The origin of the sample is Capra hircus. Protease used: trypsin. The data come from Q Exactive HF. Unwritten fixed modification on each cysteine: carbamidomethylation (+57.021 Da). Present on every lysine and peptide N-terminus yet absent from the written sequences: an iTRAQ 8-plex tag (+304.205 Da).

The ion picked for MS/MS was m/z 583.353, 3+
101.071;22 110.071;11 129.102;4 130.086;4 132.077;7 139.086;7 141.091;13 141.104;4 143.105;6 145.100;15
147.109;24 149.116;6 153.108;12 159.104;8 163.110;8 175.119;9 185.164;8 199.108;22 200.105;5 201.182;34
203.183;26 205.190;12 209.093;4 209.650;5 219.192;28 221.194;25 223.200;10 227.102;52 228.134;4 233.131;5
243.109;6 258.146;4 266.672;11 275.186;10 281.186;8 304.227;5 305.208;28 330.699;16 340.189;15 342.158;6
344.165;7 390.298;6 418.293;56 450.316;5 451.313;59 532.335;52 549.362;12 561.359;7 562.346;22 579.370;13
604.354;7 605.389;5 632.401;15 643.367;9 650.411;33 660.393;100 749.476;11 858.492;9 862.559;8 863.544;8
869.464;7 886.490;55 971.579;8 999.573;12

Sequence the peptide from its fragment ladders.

The precursor ion (m/z 583.353, charge 3+) has a neutral mass of 1747.037 Da.

The y series goes from the C-terminus, and its starting value is water plus a proton (19.018):
y1 451.313: +432.295 = K(+304.21)
y2 579.370: +128.057 = Q
y3 650.411: +71.041 = A
y4 749.476: +99.065 = V
y5 862.559: +113.083 = L/I
Going from the last y ion to the whole peptide (MH+): 885.49 = an unassigned stretch

b series (read from the N-terminus; start 1.007, a proton):
b1 418.293: +417.286 = L/I with the terminal +304.21
b2 532.335: +114.042 = N
b3 660.393: +128.058 = Q
b5 886.490: +226.097 = perhaps E + P (order unknown)
b6 999.573: +113.083 = L/I

These singly charged ions give only part of the sequence: LNQ<226.097>LVAQK. L is written for L/I.

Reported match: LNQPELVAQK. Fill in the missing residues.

PE accounts for the 226.097 gap (calc. 226.095).
The whole peptide comes to 1747.045 Da, against 1747.037 measured.

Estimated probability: 99%
Ions assigned:
| m/z | ion |
|---|---|
| 101.07 | imm. Q |
| 199.11 | internal PE-CO |
| 227.10 | internal PE |
| 305.21 | cleaved tag |
| 390.30 | a1 |
| 418.29 | b1 |
| 451.31 | y1 |
| 532.34 | b2 |
| 561.36 | y2-H2O |
| 562.35 | y2-NH3 |
| 579.37 | y2 |
| 632.40 | a3 |
| 643.37 | b3-NH3 |
| 650.41 | y3 |
| 660.39 | b3 |
| 749.48 | y4 |
| 858.49 | a5 |
| 862.56 | y5 |
| 869.46 | b5-NH3 |
| 886.49 | b5 |
| 971.58 | a6 |
| 999.57 | b6 |